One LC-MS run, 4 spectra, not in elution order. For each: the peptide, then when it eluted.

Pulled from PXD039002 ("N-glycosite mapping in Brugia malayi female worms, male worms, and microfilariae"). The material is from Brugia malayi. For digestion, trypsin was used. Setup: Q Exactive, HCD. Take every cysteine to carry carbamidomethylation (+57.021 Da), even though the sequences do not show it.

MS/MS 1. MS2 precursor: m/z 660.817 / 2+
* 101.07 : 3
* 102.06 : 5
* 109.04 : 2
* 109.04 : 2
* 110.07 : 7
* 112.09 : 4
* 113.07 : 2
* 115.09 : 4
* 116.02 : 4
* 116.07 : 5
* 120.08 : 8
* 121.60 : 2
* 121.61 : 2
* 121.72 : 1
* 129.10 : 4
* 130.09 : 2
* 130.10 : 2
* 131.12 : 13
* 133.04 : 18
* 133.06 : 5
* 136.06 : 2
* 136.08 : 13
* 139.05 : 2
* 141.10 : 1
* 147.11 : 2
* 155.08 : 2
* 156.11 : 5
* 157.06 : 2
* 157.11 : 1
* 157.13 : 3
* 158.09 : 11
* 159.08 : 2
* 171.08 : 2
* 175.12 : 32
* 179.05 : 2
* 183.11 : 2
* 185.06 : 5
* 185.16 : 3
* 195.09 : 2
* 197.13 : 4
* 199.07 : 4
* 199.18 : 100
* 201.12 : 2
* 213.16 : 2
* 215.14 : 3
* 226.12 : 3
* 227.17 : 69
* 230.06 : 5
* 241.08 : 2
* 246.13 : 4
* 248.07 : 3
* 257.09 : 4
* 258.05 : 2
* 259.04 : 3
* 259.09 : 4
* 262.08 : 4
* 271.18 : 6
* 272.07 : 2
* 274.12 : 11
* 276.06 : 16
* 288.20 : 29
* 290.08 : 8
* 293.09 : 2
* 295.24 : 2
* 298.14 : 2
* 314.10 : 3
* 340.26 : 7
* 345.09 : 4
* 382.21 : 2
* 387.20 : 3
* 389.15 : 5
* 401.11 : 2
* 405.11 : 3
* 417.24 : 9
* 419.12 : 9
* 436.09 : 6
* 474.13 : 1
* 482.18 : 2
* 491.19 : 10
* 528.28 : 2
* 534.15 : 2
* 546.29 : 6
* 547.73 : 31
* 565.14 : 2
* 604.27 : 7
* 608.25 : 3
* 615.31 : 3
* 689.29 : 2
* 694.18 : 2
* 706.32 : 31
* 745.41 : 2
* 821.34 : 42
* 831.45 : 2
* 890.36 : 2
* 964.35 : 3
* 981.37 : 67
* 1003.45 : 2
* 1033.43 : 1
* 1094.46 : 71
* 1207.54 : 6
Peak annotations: y(1) at 175.12; y(2) at 288.20; y(3) at 417.24; y(4) at 546.29; y(5) at 706.32; y(6) at 821.34; y(7) at 981.37; y(7)(2+) at 491.19; y(8) at 1094.46; y(8)(2+) at 547.73; y(9) at 1207.54; y(9)(2+) at 604.27; b(2) at 227.17; b(3) at 340.26; b(5) at 615.31; b(8) at 1033.43; y(1)-H2O at 157.11; y(1)-NH3 at 158.09; y(2)-NH3 at 271.18; y(4)-H2O at 528.28; y(5)-NH3 at 689.29; y(7)-NH3 at 964.35; y(7)-H2O(2+) at 482.18; a(2) at 199.18; internal EE-H2O at 241.08; internal LC-CO at 246.13; internal CD-CO at 248.07; internal EE at 259.09; internal CE-CO at 262.08; internal CE-H2O at 272.07; internal LC at 274.12; internal CD at 276.06; internal CE at 290.08; internal LLC at 387.20; internal LCD at 389.15; internal CEE-H2O at 401.11; internal DCE at 405.11; internal CEE at 419.12; internal CDC at 436.09; internal DCEE at 534.15; internal CDCE at 565.14; immonium E at 102.06; immonium R-NH3 at 112.09; immonium C(cam) at 133.04
Hits:
1. ILLCDCEELR [99%]
Eluted at 61.3 min

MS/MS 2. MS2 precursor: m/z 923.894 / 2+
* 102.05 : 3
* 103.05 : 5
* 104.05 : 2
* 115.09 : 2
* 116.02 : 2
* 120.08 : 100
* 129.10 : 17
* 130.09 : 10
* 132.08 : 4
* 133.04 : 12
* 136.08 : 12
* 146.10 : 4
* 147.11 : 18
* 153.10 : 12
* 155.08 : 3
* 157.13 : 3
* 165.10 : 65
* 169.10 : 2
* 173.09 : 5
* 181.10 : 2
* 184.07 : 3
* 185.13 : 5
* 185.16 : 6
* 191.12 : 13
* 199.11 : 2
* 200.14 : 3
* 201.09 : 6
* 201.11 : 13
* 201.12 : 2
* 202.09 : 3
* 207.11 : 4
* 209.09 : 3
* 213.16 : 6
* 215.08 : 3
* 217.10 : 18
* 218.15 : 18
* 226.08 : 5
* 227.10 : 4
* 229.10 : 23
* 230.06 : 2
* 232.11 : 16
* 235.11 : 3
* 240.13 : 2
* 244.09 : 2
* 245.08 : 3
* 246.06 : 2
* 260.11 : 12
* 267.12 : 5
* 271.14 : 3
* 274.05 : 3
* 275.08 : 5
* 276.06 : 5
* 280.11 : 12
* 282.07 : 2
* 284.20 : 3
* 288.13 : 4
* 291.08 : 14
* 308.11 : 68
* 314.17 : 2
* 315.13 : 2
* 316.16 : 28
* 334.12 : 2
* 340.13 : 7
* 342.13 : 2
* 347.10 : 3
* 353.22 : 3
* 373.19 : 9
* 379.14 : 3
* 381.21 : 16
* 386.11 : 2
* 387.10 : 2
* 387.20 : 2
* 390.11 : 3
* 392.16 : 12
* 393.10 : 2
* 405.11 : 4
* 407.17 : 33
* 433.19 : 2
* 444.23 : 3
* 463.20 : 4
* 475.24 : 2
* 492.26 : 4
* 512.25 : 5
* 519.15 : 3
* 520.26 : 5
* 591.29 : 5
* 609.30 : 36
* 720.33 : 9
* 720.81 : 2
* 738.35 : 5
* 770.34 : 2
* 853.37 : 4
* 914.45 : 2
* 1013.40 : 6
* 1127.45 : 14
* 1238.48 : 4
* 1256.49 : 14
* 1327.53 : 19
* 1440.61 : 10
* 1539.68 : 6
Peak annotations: y(1) at 147.11; y(2) at 218.15; y(3) at 381.21; y(4) at 512.25; y(5) at 609.30; y(6) at 738.35; y(7) at 853.37; y(8) at 1013.40; y(9) at 1127.45; y(10) at 1256.49; y(11) at 1327.53; y(12) at 1440.61; y(12)(2+) at 720.81; y(13) at 1539.68; y(13)(2+) at 770.34; b(2) at 308.11; b(3) at 407.17; b(4) at 520.26; b(5) at 591.29; b(6) at 720.33; b(10) at 1238.48; y(1)-H2O at 129.10; y(1)-NH3 at 130.09; y(2)-H2O at 200.14; y(2)-NH3 at 201.12; a(2) at 280.11; a(4) at 492.26; internal LA-CO at 157.13; internal AE-CO at 173.09; internal LA at 185.13; internal VL-CO at 185.16; internal EP-CO at 199.11; internal AE at 201.09; internal PM-CO at 201.11; internal YA-CO at 207.11; internal EP-H2O at 209.09; internal VL at 213.16; internal EN-H2O at 226.08; internal EP at 227.10; internal PM at 229.10; internal CV-CO at 232.11; internal YA at 235.11; internal EN at 244.09; internal DE at 245.08; internal CV at 260.11; internal NC at 275.08; internal CD at 276.06; internal VLA at 284.20; internal LAE at 314.17; internal AEN at 315.13; internal DEP at 342.13; internal CVL at 373.19; internal CDE-H2O at 387.10; internal NCD at 390.11; internal PMY at 392.16; internal CDE at 405.11; internal CVLA at 444.23; internal PMYA at 463.20; internal ENCD at 519.15; immonium E at 102.05; immonium M at 104.05; immonium F at 120.08; immonium C(cam) at 133.04; immonium Y at 136.08
Hits:
1. FCVLAENCDEPMYAK [99%]
Eluted at 71.1 min

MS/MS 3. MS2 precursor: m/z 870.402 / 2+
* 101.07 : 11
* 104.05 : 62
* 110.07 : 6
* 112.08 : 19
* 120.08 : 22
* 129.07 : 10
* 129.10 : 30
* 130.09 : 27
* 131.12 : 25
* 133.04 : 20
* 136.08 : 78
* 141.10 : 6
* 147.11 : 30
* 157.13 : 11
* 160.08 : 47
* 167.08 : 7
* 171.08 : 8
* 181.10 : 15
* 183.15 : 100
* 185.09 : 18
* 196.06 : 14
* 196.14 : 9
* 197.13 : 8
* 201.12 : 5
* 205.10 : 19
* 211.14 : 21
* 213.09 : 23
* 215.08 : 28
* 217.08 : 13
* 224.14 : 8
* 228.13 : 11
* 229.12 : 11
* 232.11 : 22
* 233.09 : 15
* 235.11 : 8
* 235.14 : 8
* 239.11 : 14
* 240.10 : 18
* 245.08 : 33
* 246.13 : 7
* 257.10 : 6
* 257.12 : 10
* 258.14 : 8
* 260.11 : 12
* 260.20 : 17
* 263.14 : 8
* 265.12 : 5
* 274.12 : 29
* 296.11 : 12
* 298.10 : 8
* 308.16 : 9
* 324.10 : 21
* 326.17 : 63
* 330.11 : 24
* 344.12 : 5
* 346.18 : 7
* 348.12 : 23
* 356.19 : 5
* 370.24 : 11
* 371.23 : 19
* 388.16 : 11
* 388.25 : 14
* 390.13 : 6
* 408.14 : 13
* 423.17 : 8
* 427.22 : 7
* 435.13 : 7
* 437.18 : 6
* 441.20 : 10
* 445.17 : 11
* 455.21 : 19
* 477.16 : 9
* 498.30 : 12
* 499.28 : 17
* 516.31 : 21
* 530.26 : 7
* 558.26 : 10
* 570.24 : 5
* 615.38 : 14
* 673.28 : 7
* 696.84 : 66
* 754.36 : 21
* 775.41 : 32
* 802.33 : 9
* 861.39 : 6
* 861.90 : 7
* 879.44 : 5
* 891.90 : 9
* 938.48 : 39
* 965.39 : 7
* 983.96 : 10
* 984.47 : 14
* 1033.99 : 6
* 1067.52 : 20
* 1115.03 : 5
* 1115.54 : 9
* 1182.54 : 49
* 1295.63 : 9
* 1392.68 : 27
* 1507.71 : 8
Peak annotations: y(1) at 147.11; y(2) at 260.20; y(3) at 388.25; y(4) at 516.31; y(5) at 615.38; y(6) at 775.41; y(7) at 938.48; y(8) at 1067.52; y(9) at 1182.54; y(10) at 1295.63; y(11) at 1392.68; y(11)(2+) at 696.84; y(12) at 1507.71; y(12)(2+) at 754.36; b(2) at 233.09; b(3) at 348.12; b(4) at 445.17; b(5) at 558.26; b(6) at 673.28; b(7) at 802.33; b(8) at 965.39; y(1)-H2O at 129.10; y(1)-NH3 at 130.09; y(3)-H2O at 370.24; y(3)-NH3 at 371.23; y(4)-H2O at 498.30; y(4)-NH3 at 499.28; b(2)-H2O at 215.08; b(3)-H2O at 330.11; a(2) at 205.10; a(5) at 530.26; p-H2O(2+) at 861.39; internal PI-CO at 183.15; internal DP-CO at 185.09; internal ID-CO at 201.12; internal PI at 211.14; internal DP at 213.09; internal TD at 217.08; internal VQ at 228.13; internal ID at 229.12; internal CV-CO at 232.11; internal DE at 245.08; internal QQ at 257.12; internal CV at 260.11; internal YC-CO at 296.11; internal YC at 324.10; internal DPI at 326.17; internal VQQ at 356.19; internal CVQ at 388.16; internal DEY-H2O at 390.13; internal DEY at 408.14; internal YCV at 423.17; internal TDPI at 427.22; internal DPID at 441.20; internal PIDE at 455.21; immonium Q at 101.07; immonium M at 104.05; immonium C(cam) at 133.04; immonium Y at 136.08; p-H2O(2+) 13C at 861.90
Hits:
1. MTDPIDEYCVQQLK [99%]
Eluted at 76.4 min

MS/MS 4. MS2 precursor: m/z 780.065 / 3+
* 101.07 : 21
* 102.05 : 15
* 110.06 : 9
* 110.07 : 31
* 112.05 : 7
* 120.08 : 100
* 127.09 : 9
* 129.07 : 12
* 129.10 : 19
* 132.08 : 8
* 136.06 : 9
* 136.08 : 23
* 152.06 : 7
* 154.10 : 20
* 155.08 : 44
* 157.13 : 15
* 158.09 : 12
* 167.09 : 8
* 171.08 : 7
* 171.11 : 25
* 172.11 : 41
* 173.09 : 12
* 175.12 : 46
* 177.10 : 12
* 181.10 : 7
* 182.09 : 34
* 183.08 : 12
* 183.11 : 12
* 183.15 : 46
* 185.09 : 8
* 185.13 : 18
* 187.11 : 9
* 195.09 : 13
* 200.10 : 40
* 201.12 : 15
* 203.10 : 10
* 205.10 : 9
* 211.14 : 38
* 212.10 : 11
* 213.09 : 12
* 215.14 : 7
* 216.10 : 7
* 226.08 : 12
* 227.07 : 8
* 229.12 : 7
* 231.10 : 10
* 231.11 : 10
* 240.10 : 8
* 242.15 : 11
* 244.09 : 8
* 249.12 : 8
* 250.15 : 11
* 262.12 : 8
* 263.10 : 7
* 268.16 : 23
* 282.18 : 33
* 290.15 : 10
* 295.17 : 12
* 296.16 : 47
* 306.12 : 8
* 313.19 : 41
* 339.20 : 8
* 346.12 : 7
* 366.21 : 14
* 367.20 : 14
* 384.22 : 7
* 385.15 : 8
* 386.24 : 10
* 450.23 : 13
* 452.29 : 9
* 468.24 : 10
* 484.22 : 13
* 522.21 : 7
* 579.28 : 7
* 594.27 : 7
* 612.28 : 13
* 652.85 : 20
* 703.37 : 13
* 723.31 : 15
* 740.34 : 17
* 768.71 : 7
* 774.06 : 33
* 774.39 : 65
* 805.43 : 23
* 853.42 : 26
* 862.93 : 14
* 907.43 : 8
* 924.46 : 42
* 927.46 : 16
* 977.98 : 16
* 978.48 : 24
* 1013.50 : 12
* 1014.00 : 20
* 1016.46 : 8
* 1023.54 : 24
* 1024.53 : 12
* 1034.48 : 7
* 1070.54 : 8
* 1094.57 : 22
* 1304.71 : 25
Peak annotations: y(1) at 175.12; y(2) at 290.15; y(4) at 484.22; y(5) at 612.28; y(6) at 740.34; y(7) at 853.42; y(8) at 924.46; y(9) at 1023.54; y(10) at 1094.57; y(12) at 1304.71; y(12)(2+) at 652.85; y(13)(2+) at 703.37; y(15)(2+) at 805.43; y(16)(2+) at 862.93; y(17)(2+) at 927.46; y(18)(2+) at 977.98; y(19)(2+) at 1013.50; b(2) at 200.10; b(3) at 313.19; b(4) at 384.22; b(10) at 1034.48; y(1)-NH3 at 158.09; y(5)-H2O at 594.27; y(6)-NH3 at 723.31; y(8)-NH3 at 907.43; b(2)-H2O at 182.09; b(2)-NH3 at 183.08; b(3)-H2O at 295.17; b(3)-NH3 at 296.16; b(4)-H2O at 366.21; b(4)-NH3 at 367.20; b(5)-NH3 at 468.24; b(10)-H2O at 1016.46; a(1) at 101.07; a(2) at 172.11; p-H2O(3+) at 774.06; p-NH3(3+) at 774.39; internal AT-H2O at 155.08; internal AL-CO at 157.13; internal GH-CO at 167.09; internal AV at 171.11; internal AT at 173.09; internal GF-CO at 177.10; internal PL-CO at 183.15; internal AL at 185.13; internal GH at 195.09; internal TE-CO at 203.10; internal GF at 205.10; internal PL at 211.14; internal TE-H2O at 213.09; internal TE at 231.10; internal FT-H2O at 231.11; internal LQ at 242.15; internal FT at 249.12; internal PLA at 282.18; internal TED at 346.12; internal PLAVA at 452.29; immonium E at 102.05; immonium H at 110.07; immonium F at 120.08; y(18)(2+) 13C at 978.48; y(19)(2+) 13C at 1014.00
Hits:
1. QALATEDGFTPLAVALQQGHDR [99%]
Eluted at 89.5 min